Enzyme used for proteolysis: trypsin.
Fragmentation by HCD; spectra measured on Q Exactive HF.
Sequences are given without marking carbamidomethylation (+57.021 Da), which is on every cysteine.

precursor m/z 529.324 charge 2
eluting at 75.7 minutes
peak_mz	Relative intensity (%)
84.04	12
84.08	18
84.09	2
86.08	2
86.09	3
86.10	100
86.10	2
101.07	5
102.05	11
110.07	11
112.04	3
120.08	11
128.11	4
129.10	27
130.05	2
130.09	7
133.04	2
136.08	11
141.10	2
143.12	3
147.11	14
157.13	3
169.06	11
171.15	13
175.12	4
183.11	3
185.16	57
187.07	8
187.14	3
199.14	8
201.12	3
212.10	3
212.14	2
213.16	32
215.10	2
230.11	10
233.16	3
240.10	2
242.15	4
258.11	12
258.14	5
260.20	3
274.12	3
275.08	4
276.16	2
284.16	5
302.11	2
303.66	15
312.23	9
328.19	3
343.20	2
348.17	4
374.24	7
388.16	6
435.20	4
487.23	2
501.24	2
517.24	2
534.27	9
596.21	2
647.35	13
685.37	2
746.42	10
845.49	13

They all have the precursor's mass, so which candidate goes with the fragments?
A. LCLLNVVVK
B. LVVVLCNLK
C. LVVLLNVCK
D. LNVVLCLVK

LVVVLCNLK, labeled B.

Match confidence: confident
Ions assigned:
Imm-K-NH3 84.08
Imm-L/I 86.10
y1-H2O 129.10
y1-NH3 130.09
Imm-C(cam) 133.04
y1 147.11
internal VV-CO 171.15
a2 185.16
internal VV 199.14
b2 213.16
y2 260.20
internal LC 274.12
internal CN 275.08
b3 312.23
y3 374.24
internal LCN 388.16
internal VLCN 487.23
y4-NH3 517.24
y4 534.27
y5 647.35
y6 746.42
y7 845.49